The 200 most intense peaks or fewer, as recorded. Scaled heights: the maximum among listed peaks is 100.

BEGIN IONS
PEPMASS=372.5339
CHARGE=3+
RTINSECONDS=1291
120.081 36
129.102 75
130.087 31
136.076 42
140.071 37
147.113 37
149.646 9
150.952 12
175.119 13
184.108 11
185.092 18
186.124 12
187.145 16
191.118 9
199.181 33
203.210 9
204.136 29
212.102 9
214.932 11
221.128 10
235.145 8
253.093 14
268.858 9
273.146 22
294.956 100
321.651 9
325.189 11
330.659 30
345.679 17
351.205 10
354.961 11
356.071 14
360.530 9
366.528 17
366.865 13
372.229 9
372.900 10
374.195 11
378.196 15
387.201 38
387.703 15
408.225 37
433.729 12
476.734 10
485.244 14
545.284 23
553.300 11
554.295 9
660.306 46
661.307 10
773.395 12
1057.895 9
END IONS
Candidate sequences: {"QTLIDHGFGK": "99%"}
Modifications: none
Elemental formula: C50H78N14O15
Precursor error: +2.5 ppm
Share of listed intensity explained: 59%
Precursor neutral mass: 1114.580 Da
Order taken from the database: Q1-L3
Fragment matches: 120.08 is immonium F, 129.10 is y1-18, 130.09 is y1-17, 147.11 is y1, 186.12 is y2-18, 204.14 is y2, 212.10 is b2-18, 253.09 is internal DH, 273.15 is y5(2+), 321.65 is y6-18(2+), 325.19 is b3-18, 330.66 is y6(2+), 345.68 is b6-18(2+), 351.21 is y3, 366.53 is prec-18(3+), 366.87 is prec-18(3+) iso1, 374.20 is b7-18(2+), 378.20 is y7-18(2+), 387.20 is y7(2+), 387.70 is y7(2+) iso1, 408.23 is y4, 476.73 is b9-17(2+), 485.24 is b9(2+), 545.28 is y5, 553.30 is b5-18, 660.31 is y6, 661.31 is y6 iso1, 773.40 is y7

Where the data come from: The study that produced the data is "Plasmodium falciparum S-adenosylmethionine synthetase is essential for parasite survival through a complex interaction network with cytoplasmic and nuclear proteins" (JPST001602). The sample: organism: Plasmodium falciparum; strain: NF54; extract: streptavidin pull-down of biotinylated proteins; method: nanoLC-MS/MS Orbitrap Exploris 480 DDA positive mode. The protease here was trypsin. The fragmentation method was HCD.